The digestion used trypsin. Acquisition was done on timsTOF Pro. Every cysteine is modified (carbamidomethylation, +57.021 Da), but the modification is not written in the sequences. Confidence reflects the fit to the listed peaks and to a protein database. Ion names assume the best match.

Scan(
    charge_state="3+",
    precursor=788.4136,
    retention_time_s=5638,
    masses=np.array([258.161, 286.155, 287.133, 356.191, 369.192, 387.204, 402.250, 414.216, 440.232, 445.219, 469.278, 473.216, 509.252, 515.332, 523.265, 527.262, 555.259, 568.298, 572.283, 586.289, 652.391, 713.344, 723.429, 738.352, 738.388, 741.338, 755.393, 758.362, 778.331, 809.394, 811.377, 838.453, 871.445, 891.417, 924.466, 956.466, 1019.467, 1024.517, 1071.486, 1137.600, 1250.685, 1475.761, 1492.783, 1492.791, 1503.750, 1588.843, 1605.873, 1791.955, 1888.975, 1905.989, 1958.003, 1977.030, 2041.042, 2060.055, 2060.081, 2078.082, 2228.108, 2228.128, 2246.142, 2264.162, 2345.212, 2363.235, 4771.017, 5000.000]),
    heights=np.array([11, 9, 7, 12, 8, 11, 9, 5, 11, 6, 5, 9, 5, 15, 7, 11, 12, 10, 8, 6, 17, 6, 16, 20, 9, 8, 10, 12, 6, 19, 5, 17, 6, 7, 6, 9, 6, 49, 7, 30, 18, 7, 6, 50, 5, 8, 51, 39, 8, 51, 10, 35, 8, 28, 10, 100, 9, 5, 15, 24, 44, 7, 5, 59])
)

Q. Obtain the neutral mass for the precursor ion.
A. The neutral mass is 2362.219 Da, from (m/z − 1.00728) × 3.

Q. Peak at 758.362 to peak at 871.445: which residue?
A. Gap 113.083: leucine or isoleucine (L/I), residue mass 113.084.

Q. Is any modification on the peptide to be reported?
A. No, none.

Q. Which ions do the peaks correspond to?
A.
mz,ion
2078.082,y18
1905.989,y16
1605.873,y14
1024.517,y9
1791.955,y15
1977.030,y17
1137.600,y10
2060.055,y18-H2O
2264.162,y19
1250.685,y11
652.391,y5
838.453,y7
723.429,y6
2246.142,y19-H2O
515.332,y4
356.191,int. INQ
758.362,b6
555.259,b5-NH3
258.161,a2
440.232,b4-H2O
387.204,b3
755.393,y19+++
286.155,b2
473.216,int. WTAN
738.388,y13-NH3++
402.250,y3
572.283,b5
1588.843,y14-NH3
369.192,b3-H2O
741.338,b6-NH3
1888.975,y16-NH3
287.133,int. TAN
1475.761,y13-NH3
2363.235,parent
1492.783,y13
871.445,b7
414.216,int. NWI
469.278,int. INQL

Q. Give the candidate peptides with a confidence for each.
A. VWTANWINQLLADDAHLNLR
Posterior probability: 99%